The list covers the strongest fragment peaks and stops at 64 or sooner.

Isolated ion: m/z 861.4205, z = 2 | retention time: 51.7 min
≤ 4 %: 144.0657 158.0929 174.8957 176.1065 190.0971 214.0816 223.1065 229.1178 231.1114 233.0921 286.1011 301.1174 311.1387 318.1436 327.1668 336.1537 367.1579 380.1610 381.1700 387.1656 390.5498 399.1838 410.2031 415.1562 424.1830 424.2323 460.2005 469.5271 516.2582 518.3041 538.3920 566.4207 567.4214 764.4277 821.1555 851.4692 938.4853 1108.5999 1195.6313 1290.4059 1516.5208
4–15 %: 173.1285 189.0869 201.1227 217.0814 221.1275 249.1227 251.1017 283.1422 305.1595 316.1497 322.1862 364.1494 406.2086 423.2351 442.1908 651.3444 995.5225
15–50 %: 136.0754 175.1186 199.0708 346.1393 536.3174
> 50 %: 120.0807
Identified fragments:
| m/z | ion |
|---|---|
| 175.1186 | y1 +R |
| 322.1862 | y2 +F |
| 423.2351 | y3 +T |
| 536.3174 | y4 +I |
| 651.3444 | y5 +D |
| 764.4277 | y6 +L |
| 938.4853 | y8 +SS |
| 995.5225 | y9 +G |
| 1108.5999 | y10 +L |
| 1195.6313 | y11 +S |
| 217.0814 | b2 +DT |
| 364.1494 | b3 +F |
| 158.0929 | y1-17 |
| 305.1595 | y2-17 |
| 406.2086 | y3-17 |
| 518.3041 | y4-18 |
| 199.0708 | b2-18 |
| 346.1393 | b3-18 |
| 189.0869 | a2 |
| 336.1537 | a3 |
| 173.1285 | SL-28 internal |
| 201.1227 | SL internal |
| 221.1275 | TF-28 internal |
| 223.1065 | YS-28 internal |
| 229.1178 | LD internal |
| 231.1114 | TF-18 internal |
| 233.0921 | YS-18 internal |
| 249.1227 | TF internal |
| 251.1017 | YS internal |
| 283.1422 | FY-28 internal |
| 311.1387 | FY internal |
| 316.1497 | SLD internal |
| 120.0807 | Imm-F |
| 136.0754 | Imm-Y |
Sequences that fit:
1) DTFYSLGSSLDITFR [99%]
Chemical formula: C78H116N18O26
Intensity explained: 86%
Source protein: Mannan-binding lectin serine protease 2 (MASP2, O00187)
Stretches of unproven order: D1-T2

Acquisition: This sample is of Homo sapiens origin. Sample details: material: urinary exosomes. Proteins were cut into peptides with trypsin. Precursor fragmentation: HCD.